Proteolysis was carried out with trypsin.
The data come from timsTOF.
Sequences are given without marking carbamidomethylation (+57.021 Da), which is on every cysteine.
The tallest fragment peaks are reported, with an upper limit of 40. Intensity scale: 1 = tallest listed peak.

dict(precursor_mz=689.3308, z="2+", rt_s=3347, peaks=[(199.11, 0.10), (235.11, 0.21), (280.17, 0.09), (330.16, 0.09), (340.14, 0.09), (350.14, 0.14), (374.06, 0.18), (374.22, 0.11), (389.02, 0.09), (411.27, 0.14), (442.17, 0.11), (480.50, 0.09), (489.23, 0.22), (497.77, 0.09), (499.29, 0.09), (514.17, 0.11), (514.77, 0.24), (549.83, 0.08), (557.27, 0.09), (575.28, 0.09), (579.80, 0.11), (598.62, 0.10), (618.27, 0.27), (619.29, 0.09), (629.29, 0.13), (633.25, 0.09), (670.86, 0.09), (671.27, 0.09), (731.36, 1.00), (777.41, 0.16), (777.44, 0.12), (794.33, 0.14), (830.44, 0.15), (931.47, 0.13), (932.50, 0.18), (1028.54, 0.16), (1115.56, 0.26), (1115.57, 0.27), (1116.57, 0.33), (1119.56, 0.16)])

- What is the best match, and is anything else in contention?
  DFSPTVLEDQAR
Estimated probability: 0.99
Other candidates: nothing close

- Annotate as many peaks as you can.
  374.22 -> y3, 489.23 -> y4, 618.27 -> y5, 731.36 -> y6, 830.44 -> y7, 931.47 -> y8, 1028.54 -> y9, 514.77 -> y9++, 1115.57 -> y10, 350.14 -> b3, 629.29 -> b6-H2O, 235.11 -> a2, 199.11 -> internal PT, 1116.57 -> y10 isotope

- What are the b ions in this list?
  b3.

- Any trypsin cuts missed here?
  Missed cleavages: none.

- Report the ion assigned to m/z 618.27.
  What appears at m/z 618.27 is y5, namely the last 5 residues (EDQAR), charge 1+.

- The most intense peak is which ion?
  m/z 731.36: y6, the last 6 residues (LEDQAR), charge 1+.